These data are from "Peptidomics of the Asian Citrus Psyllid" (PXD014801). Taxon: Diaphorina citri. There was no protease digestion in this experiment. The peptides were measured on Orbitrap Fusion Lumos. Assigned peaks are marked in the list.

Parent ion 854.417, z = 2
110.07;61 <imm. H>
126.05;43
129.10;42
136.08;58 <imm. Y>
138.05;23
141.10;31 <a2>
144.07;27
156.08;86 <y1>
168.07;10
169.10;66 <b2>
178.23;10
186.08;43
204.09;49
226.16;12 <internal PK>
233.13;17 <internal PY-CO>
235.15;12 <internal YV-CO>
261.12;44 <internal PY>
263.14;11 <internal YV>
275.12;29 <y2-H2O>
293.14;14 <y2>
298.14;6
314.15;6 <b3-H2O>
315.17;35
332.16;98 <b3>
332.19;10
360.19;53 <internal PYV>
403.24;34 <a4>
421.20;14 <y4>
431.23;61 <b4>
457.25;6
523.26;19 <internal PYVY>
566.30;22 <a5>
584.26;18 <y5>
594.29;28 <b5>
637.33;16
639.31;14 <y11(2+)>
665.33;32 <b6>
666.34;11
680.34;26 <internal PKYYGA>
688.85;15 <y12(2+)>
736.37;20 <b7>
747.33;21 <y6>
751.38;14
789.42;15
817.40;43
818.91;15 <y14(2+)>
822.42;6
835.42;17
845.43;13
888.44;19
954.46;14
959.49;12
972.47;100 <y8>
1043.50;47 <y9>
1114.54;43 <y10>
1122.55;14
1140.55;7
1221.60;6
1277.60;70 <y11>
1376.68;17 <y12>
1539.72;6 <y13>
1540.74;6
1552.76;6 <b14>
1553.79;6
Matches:
- APYVYAAPKYYGAHH, very strong, 99%
Modified residues: none | Molecular formula: C83H110N20O20 | Backbone bonds with an ion: 12 of 14 | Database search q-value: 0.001 | Protein match: Adhesive plaque matrix protein-like (LOC103514031, A0A1S4EHC4) | Residues: 724-738 | Taxon: Diaphorina citri | Observed mass: 1706.819 Da | Order not fixed by the main ion series: P8-K9, G12-A13